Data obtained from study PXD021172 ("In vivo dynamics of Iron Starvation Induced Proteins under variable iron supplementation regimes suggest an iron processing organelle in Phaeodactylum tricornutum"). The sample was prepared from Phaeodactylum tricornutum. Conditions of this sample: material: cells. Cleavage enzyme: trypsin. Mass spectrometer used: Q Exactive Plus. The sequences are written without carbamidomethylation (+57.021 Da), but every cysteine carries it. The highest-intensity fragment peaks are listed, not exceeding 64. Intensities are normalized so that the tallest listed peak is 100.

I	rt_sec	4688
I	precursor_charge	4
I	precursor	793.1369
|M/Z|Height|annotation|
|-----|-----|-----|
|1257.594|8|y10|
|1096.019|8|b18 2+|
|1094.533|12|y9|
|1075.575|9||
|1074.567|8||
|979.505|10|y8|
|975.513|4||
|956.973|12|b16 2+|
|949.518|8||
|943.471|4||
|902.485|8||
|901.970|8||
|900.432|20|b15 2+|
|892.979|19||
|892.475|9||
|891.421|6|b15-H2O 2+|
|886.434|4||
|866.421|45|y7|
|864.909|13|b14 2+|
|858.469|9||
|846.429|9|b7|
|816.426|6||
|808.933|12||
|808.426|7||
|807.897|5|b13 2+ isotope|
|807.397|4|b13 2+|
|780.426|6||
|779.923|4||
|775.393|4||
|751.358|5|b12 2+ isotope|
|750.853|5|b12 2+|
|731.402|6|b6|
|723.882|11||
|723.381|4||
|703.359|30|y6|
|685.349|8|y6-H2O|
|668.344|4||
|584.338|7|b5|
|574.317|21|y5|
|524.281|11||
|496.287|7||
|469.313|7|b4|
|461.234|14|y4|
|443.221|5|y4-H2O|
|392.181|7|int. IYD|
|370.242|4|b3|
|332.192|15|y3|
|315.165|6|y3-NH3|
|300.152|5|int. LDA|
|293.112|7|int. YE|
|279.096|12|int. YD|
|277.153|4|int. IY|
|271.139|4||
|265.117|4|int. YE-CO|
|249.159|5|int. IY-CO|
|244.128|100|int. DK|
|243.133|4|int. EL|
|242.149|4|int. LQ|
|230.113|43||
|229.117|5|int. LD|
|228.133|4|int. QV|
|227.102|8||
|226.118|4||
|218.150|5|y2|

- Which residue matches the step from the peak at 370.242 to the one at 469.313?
  The two peaks differ by 99.071; this matches valine (V), residue mass 99.068.

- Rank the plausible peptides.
  KLQVDFDKYM[Oxidation]SELDAIYDLYELENAK - 99%

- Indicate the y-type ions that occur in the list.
  y2, y3, y4, y5, y6, y7, y8, y9 and y10.